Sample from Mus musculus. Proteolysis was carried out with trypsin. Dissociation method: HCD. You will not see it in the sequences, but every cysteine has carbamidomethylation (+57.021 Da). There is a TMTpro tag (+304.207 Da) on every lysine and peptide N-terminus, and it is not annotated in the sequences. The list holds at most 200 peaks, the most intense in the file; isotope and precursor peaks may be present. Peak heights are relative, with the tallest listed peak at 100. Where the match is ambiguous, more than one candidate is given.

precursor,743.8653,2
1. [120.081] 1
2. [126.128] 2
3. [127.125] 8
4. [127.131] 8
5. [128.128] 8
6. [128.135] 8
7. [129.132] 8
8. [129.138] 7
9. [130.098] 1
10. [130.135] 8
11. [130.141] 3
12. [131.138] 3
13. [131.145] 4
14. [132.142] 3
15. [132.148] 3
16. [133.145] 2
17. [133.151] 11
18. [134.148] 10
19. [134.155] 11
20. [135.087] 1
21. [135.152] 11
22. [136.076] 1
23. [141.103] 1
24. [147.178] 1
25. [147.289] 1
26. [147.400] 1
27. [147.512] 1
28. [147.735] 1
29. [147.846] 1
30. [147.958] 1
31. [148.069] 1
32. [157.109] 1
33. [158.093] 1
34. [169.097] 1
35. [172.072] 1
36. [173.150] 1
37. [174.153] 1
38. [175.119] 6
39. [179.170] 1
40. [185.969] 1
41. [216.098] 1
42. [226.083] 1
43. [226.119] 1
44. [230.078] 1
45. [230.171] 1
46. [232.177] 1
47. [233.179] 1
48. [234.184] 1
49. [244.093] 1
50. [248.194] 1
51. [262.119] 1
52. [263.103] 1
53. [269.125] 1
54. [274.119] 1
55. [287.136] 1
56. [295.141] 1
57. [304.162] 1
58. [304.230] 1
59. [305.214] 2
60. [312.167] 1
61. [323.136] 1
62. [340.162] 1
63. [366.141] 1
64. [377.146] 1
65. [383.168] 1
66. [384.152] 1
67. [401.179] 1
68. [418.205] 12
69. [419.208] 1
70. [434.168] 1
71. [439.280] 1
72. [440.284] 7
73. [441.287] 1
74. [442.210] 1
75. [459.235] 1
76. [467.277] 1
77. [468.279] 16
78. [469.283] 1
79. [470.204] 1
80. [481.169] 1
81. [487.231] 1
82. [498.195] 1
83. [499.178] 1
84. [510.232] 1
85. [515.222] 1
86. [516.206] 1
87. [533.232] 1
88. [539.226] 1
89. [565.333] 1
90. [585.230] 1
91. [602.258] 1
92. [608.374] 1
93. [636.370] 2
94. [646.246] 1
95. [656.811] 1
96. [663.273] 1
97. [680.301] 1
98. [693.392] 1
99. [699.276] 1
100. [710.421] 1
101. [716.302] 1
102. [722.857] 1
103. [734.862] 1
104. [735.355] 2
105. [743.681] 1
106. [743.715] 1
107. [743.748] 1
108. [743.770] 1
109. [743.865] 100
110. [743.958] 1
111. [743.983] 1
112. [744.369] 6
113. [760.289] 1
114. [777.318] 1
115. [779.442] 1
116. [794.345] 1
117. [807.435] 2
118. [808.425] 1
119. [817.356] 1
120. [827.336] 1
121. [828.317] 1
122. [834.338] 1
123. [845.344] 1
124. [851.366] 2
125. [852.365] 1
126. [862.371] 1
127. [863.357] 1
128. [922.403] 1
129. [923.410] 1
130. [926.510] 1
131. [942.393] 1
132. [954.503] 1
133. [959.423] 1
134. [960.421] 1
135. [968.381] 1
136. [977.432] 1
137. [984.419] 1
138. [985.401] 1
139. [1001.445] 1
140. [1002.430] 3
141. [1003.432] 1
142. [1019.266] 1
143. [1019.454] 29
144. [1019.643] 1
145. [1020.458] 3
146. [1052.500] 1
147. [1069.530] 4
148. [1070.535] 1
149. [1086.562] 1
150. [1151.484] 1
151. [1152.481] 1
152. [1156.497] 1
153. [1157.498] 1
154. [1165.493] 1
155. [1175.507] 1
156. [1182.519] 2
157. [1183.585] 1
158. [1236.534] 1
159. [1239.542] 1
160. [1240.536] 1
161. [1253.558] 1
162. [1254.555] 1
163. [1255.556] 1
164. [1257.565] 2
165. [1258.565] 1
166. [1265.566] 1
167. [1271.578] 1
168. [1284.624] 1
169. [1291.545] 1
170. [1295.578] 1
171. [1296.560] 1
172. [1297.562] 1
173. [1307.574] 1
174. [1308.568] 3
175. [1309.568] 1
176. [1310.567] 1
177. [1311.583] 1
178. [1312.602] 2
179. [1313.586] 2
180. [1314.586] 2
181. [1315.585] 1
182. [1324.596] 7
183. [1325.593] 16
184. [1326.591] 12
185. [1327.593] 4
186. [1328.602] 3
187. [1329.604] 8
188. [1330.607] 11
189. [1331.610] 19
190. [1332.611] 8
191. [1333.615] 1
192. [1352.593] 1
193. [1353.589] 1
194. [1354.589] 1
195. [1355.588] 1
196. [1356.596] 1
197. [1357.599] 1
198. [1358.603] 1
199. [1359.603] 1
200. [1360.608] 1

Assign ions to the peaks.
| m/z | ion |
|---|---|
| 175.119 | y1+ +R |
| 304.162 | y2+ +E |
| 418.205 | y3+ +N |
| 533.232 | y4+ +D |
| 680.301 | y5+ +F |
| 794.345 | y6+ +N |
| 851.366 | y7+ +G |
| 922.403 | y8+ +A |
| 1019.454 | y9+ +P |
| 510.232 | y9++ |
| 468.279 | b1+ +Y |
| 565.333 | b2+ +P |
| 636.370 | b3+ +A |
| 693.392 | b4+ +G |
| 807.435 | b5+ +N |
| 954.503 | b6+ +F |
| 1069.530 | b7+ +D |
| 157.109 | y1-H2O+ |
| 158.093 | y1-NH3+ |
| 287.136 | y2-NH3+ |
| 401.179 | y3-NH3+ |
| 515.222 | y4-H2O+ |
| 516.206 | y4-NH3+ |
| 663.273 | y5-NH3+ |
| 777.318 | y6-NH3+ |
| 834.338 | y7-NH3+ |
| 1001.445 | y9-H2O+ |
| 1002.430 | y9-NH3+ |
| 1052.500 | b7-NH3+ |
| 1295.578 | b9-NH3+ |
| 440.284 | a1+ |
| 608.374 | a3+ |
| 779.442 | a5+ |
| 926.510 | a6+ |
| 734.862 | precursor-H2O++ |
| 735.355 | precursor-NH3++ |
| 743.865 | precursor++ |
| 141.103 | int PA-CO |
| 169.097 | int PA |
| 172.072 | int GN |
| 216.098 | int NE-CO |
| 226.083 | int NE-H2O |
| 226.119 | int PAG |
| 230.078 | int DN |
| 244.093 | int NE |
| 262.119 | int NF |
| 263.103 | int FD |
| 340.162 | int PAGN |
| 377.146 | int NFD |
| 434.168 | int GNFD |
| 487.231 | int PAGNF |
| 602.258 | int PAGNFD |
| 120.081 | imm. F |
| 136.076 | imm. Y |
| 305.214 | cleaved tag |
| 126.128 | reporter |
| 127.125 | reporter |
| 127.131 | reporter |
| 128.128 | reporter |
| 128.135 | reporter |
| 129.132 | reporter |
| 129.138 | reporter |
| 130.135 | reporter |
| 130.141 | reporter |
| 131.138 | reporter |
| 131.145 | reporter |
| 132.142 | reporter |
| 132.148 | reporter |
| 133.145 | reporter |
| 133.151 | reporter |
| 134.148 | reporter |
| 134.155 | reporter |
| 135.152 | reporter |
| 419.208 | y3+ 13C |
| 441.287 | a1+ 13C |
| 469.283 | b1+ 13C |
| 744.369 | precursor++ 13C |
| 852.365 | y7+ 13C |
| 923.410 | y8+ 13C |
| 1003.432 | y9-NH3+ 13C |
| 1020.458 | y9+ 13C |
| 1070.535 | b7+ 13C |

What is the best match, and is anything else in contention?
YPAGNFDNER, probability 99%

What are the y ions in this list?
y1, y2, y3, y4, y5, y6, y7, y8 and y9.

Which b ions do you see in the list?
b1, b2, b3, b4, b5, b6 and b7.

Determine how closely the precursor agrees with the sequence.
Expected m/z 743.8659; deviation -0.8 ppm.

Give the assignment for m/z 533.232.
Peak at m/z 533.232, assigned y4+: the last 4 residues (DNER), charge 1+.